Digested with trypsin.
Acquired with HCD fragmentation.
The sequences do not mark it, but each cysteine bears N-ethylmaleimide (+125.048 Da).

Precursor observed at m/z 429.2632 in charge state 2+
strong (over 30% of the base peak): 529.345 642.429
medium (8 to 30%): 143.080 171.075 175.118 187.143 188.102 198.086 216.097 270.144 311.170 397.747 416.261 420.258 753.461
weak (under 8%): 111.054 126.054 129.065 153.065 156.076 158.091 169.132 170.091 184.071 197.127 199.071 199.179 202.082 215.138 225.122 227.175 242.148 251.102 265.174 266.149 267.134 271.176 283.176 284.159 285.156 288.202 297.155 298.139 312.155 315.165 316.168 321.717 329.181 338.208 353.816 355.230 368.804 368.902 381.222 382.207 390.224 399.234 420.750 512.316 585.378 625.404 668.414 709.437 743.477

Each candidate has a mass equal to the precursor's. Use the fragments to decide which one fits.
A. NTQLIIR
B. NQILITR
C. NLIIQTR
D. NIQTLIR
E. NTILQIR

Best fit: E

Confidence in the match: secure
Labelled peaks: y(1)-NH3 (158.091); y(1) (175.118); int TI-CO (187.143); a(2) (188.102); int TI-H2O (197.127); b(2)-H2O (198.086); b(2)-NH3 (199.071); int IL-CO (199.179); int TI (215.138); b(2) (216.097); int IL (227.175); int LQ (242.148); y(4)++ (265.174); y(2)-NH3 (271.176); y(2) (288.202); b(3)-H2O (311.170); b(3)-NH3 (312.155); y(5)++ (321.717); b(3) (329.181); int ILQ (355.230); y(3)-NH3 (399.234); y(3) (416.261); precursor-H2O++ (420.258); precursor-NH3++ (420.750); y(4)-NH3 (512.316); y(4) (529.345); y(5)-NH3 (625.404); y(5) (642.429); y(6) (743.477)